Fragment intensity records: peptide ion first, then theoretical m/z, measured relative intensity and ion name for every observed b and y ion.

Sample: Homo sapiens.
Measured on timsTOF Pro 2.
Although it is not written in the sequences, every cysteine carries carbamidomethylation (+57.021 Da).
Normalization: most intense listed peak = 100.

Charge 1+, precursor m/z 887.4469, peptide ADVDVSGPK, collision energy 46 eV
301.187(57%) = y3
388.219(100%) = y4
401.167(57%) = b4
487.287(52%) = y5
500.235(47%) = b5
587.267(75%) = b6
602.314(22%) = y6
701.383(86%) = y7
741.341(37%) = b8
816.410(42%) = y8

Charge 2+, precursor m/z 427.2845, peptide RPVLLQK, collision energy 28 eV
254.161(39%) = b2
353.230(100%) = b3
388.255(82%) = y3
466.314(50%) = b4
579.398(42%) = b5
697.461(21%) = y6
707.456(46%) = b6

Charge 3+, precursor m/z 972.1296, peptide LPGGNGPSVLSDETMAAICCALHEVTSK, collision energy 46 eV
268.166(48%) = b3
335.193(89%) = y3
434.261(55%) = y4
439.230(19%) = b5
496.251(81%) = b6
522.761(19%) = y9^2
680.336(77%) = b8
694.837(100%) = y12^2
700.362(27%) = y6
779.405(28%) = b9
795.875(97%) = y14^2
813.446(36%) = y7
846.399(62%) = y15^2
884.484(54%) = y8
892.489(66%) = b10
979.521(29%) = b11
1044.514(71%) = y9
1094.548(6%) = b12
1161.542(71%) = y21^2
1204.545(29%) = y10
1317.629(24%) = y11
1324.638(51%) = b14
1352.622(42%) = y26^2

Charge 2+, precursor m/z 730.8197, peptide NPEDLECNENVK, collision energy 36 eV
246.181(60%) = y2
360.224(62%) = y3
456.173(44%) = b4
603.310(91%) = y5
698.299(68%) = b6
763.340(65%) = y6
892.383(100%) = y7
1005.467(61%) = y8
1120.494(62%) = y9
1249.536(85%) = y10

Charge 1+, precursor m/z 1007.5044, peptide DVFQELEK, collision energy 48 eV
389.239(61%) = y3
490.230(57%) = b4
518.282(64%) = y4
619.272(100%) = b5
646.341(54%) = y5
732.356(30%) = b6
793.409(64%) = y6
861.399(37%) = b7
892.477(45%) = y7

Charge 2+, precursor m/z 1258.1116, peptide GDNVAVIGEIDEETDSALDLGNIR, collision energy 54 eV
457.204(83%) = b5
459.267(63%) = y4
556.273(100%) = b6
572.352(61%) = y5
669.357(60%) = b7
687.378(96%) = y6
855.421(55%) = b9
871.500(48%) = y8
958.532(40%) = y9
1073.559(49%) = y10
1174.606(48%) = y11

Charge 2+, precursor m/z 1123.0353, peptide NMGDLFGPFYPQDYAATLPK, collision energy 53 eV
357.250(96%) = y3
418.139(39%) = b4
531.223(70%) = b5
678.292(66%) = b6
735.313(68%) = b7
763.435(100%) = y7
979.434(43%) = b9
1103.573(34%) = y10
1142.498(34%) = b10
1510.758(25%) = y13

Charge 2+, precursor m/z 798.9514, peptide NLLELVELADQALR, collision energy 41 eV
470.261(47%) = b4
487.299(100%) = y4
583.345(46%) = b5
673.363(20%) = y6
786.447(14%) = y7
915.489(21%) = y8
1014.558(23%) = y9
1369.769(27%) = y12

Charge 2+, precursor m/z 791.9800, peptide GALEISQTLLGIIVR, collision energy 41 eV
371.193(42%) = b4
387.271(50%) = y3
484.277(45%) = b5
500.355(72%) = y4
557.377(56%) = y5
571.309(82%) = b6
670.461(34%) = y6
783.545(100%) = y7
800.415(29%) = b8
884.593(31%) = y8
1012.651(36%) = y9
1083.604(16%) = b11
1099.683(31%) = y10
1212.767(36%) = y11
1341.810(33%) = y12

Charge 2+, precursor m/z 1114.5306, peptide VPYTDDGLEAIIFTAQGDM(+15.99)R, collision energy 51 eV
360.192(64%) = b3
494.203(73%) = y4
622.261(46%) = y5
691.293(51%) = b6
941.415(100%) = y8
1061.479(55%) = b10
1174.563(58%) = b11

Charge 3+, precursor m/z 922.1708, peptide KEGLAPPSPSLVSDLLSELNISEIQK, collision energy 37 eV
275.171(46%) = y2
388.255(58%) = y3
439.243(40%) = b9^2
499.287(48%) = b5
517.298(23%) = y4
539.301(52%) = b11^2
588.835(75%) = b12^2
596.340(23%) = b6
604.330(38%) = y5
689.864(59%) = b14^2
717.414(43%) = y6
746.406(58%) = b15^2
780.425(31%) = b8
802.948(54%) = b16^2
831.457(62%) = y7
944.517(11%) = y17^2
944.541(23%) = y8
964.510(21%) = b10
993.044(100%) = y18^2
1073.584(13%) = y9
1081.091(27%) = b21^2
1124.607(46%) = b22^2
1160.616(15%) = y10
1273.700(12%) = y11
1378.721(33%) = b14

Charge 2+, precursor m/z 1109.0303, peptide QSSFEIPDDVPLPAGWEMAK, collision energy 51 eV
349.190(69%) = y3
450.198(41%) = b4
478.233(31%) = y4
579.241(92%) = b5
664.312(24%) = y5
692.325(100%) = b6
721.334(51%) = y6
789.378(28%) = b7
792.371(22%) = y7
889.424(63%) = y8
1002.508(26%) = y9
1019.432(28%) = b9
1099.560(93%) = y10
1118.500(39%) = b10
1198.629(30%) = y11
1328.637(18%) = b12
1428.683(5%) = y13
1525.736(97%) = y14
1553.748(63%) = b15